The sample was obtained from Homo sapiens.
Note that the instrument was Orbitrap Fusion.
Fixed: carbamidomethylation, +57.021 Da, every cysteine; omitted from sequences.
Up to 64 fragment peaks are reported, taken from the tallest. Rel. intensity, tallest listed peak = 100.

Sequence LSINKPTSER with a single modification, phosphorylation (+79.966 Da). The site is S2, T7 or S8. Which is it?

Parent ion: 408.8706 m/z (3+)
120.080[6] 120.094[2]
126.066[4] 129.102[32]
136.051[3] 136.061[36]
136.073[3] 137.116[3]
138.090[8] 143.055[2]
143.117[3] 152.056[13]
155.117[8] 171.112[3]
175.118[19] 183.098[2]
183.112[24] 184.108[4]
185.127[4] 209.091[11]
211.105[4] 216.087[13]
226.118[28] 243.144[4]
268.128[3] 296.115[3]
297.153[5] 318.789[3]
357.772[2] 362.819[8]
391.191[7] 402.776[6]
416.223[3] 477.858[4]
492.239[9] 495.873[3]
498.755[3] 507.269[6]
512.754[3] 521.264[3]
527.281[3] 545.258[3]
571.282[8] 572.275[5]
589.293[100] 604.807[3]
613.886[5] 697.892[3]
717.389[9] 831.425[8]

The site is S2, and the peptide is written LS[Phospho]INKPTSER. Take y4 at 492.239, y5 at 589.293 and y6 at 717.389: this evidence fits S2 and not T7. Putting the modification on S2 matches y4 at 492.239, y5 at 589.293 and y6 at 717.389; putting it on S8 does not.

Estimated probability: 0.99
Peak assignments:
m/z 175.118: y1
m/z 183.112: b2-H3PO4
m/z 243.144: internal-NK
m/z 391.191: y3
m/z 416.223: y7²⁺
m/z 492.239: y4
m/z 507.269: y9-H3PO4²⁺
m/z 571.282: y5-H2O
m/z 572.275: y5-NH3
m/z 589.293: y5
m/z 717.389: y6
m/z 831.425: y7